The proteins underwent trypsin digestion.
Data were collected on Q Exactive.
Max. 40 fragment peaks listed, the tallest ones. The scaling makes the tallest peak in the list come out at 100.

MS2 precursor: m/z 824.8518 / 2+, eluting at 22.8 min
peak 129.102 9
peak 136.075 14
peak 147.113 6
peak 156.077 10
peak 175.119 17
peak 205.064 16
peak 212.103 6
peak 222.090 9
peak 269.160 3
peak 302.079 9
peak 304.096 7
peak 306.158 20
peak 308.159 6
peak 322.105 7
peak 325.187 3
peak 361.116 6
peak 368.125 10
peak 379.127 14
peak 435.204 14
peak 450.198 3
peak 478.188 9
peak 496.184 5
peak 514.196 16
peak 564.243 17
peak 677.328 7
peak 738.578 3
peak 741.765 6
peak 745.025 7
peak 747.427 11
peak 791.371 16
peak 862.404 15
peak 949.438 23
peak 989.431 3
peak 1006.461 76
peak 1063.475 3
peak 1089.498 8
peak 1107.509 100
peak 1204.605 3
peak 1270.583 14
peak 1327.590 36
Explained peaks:
mz,ion
136.08,immonium Y
175.12,y1
205.06,internal-M(ox)G
304.10,b3-H2O
306.16,y2
322.11,b3
361.12,b4-H2O
368.13,internal-M(ox)GY
379.13,b4
435.20,y3
564.24,y4
677.33,y5
791.37,y6
862.40,y7
949.44,y8
989.43,y9-NH3
1006.46,y9
1089.50,y10-H2O
1107.51,y10
1327.59,y12
What it could be:
* SSM(ox)GYTGSANIEEMR: 99%
PTMs: oxidation on M3
Chemical formula: C65H105N19O27S2
Calculated mass: 1647.6869 Da
Mass error: +1.3 ppm
Bonds covered: 12 of 14
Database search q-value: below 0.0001
Precursor neutral mass: 1647.689 Da